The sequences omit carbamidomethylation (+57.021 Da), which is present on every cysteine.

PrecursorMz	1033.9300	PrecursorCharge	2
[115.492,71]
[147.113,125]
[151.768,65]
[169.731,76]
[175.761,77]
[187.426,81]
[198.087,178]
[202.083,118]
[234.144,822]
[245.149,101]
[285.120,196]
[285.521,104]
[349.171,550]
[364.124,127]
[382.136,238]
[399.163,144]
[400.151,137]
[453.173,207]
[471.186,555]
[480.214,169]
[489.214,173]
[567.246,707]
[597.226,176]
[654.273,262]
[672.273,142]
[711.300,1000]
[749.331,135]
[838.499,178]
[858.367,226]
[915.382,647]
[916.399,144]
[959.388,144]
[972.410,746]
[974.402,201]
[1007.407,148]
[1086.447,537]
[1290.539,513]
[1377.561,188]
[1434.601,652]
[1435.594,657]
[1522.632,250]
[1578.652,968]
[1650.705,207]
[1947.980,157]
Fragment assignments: 147.113: y1, 198.087: b3-H2O, 202.083: int. SN, 234.144: y2, 285.120: b4-H2O, 349.171: y3, 399.163: b5-H2O, 400.151: b5-NH3, 471.186: b6-NH3, 480.214: y4, 567.246: y5, 654.273: y6, 711.300: y7, 858.367: y8, 915.382: y9, 972.410: y10, 1086.447: y11, 1290.539: y13, 1377.561: y14, 1434.601: y15, 1435.594: y15 isotope, 1578.652: y17
Putative IDs:
* GSASNAGSGSGFNGGFGSSMDSK picked at isotope +1 | 90%
Modifications: none; Protein: TAR DNA-binding protein 43 (TARDBP, Q13148); Neutral mass: 2065.845 Da (M+1 peak); Residues the ladder does not order: G1-A6, G7-S8, G11-F12

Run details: Organism: Homo sapiens. The experiment used HCD for fragmentation.